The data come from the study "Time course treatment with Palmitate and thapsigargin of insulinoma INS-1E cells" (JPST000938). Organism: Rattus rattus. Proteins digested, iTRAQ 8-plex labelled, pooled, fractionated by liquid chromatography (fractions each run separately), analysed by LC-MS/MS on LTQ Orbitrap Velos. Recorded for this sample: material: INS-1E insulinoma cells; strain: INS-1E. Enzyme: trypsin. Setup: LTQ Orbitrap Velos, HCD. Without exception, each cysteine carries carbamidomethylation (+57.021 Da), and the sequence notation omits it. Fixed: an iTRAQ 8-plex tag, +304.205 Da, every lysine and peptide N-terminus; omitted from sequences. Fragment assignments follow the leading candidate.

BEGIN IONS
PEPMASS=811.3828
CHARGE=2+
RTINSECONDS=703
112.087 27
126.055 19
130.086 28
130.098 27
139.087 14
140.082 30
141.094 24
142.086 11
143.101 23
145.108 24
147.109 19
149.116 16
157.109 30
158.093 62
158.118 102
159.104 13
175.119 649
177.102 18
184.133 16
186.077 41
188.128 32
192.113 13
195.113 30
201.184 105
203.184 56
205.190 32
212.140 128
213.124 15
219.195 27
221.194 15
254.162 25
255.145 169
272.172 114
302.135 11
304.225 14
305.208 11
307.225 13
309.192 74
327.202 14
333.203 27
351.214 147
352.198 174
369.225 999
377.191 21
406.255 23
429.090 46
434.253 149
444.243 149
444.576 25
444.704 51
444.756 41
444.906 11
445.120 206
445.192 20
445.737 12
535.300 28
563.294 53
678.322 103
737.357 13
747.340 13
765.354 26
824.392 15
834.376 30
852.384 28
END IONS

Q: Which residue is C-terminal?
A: It is arginine (R).

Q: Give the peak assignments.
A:
175.119	y(1) +R
272.172	y(2) +P
369.225	y(3) +P
434.253	b(1) +E
563.294	b(2) +E
678.322	b(3) +D
765.354	b(4) +S
852.384	b(5) +S
157.109	y(1)-H2O
158.093	y(1)-NH3
254.162	y(2)-H2O
255.145	y(2)-NH3
351.214	y(3)-H2O
352.198	y(3)-NH3
747.340	b(4)-H2O
834.376	b(5)-H2O
406.255	a(1)
535.300	a(2)
737.357	a(4)
824.392	a(5)
195.113	internal PP
112.087	immonium R-NH3
305.208	tag ion

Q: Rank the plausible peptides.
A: EEDSSAGTGDPPR
P(correct): 0.99
Alternative assignments: none

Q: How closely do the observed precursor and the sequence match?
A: The theoretical m/z is 811.3840, which gives an error of -1.5 ppm.

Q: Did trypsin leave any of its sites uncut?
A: Zero missed sites.

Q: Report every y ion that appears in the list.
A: y1, y2 and y3.

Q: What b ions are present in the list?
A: b1, b2, b3, b4 and b5.